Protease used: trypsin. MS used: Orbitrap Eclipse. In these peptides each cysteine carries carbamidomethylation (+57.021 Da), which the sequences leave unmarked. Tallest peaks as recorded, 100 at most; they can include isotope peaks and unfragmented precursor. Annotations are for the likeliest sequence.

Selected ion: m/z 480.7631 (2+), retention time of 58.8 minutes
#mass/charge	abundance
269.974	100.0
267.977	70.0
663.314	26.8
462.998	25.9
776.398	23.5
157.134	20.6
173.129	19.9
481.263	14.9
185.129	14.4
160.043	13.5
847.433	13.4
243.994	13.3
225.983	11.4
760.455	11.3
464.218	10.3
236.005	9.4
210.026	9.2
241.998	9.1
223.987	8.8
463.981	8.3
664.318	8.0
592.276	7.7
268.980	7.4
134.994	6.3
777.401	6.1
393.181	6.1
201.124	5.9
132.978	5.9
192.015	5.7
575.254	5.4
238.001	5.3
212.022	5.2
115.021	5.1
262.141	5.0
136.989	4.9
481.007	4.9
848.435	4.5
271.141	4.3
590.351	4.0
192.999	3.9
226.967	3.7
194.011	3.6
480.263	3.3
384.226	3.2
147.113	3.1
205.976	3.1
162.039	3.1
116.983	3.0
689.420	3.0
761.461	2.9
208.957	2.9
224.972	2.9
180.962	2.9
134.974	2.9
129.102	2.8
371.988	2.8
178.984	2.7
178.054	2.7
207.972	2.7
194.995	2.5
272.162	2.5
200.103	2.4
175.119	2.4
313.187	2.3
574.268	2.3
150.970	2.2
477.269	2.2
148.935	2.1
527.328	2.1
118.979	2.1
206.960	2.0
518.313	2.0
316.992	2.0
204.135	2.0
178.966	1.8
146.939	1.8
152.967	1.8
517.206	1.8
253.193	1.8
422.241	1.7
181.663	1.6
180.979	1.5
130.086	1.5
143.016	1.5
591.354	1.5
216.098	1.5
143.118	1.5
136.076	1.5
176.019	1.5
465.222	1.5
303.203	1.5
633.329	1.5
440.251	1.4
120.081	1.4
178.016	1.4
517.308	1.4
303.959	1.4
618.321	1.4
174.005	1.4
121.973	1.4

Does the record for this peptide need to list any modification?
None to report.

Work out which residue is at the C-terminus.
The residue is lysine (K).

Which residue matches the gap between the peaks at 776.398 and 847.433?
Observed 71.035, residue mass 71.037, matched to alanine (A).

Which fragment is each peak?
147.113,y1
262.141,y2
393.181,y3
464.218,y4
592.276,y5
663.314,y6
776.398,y7
847.433,y8
185.129,b2
129.102,y1-H2O
130.086,y1-NH3
574.268,y5-H2O
575.254,y5-NH3
157.134,a2
271.141,internal AQA
313.187,internal IAQ
384.226,internal AIAQ
465.222,y4 iso1
664.318,y6 iso1
777.401,y7 iso1
848.435,y8 iso1

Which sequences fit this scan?
LAIAQAMDK
Confidence: firm
Probably co-isolated: TVAVLSSVGK [z=2] - b2 201.124, y2 204.135, b3 272.162, y3 303.203, y5 477.269, y6 590.351, y7 689.420, y8 760.455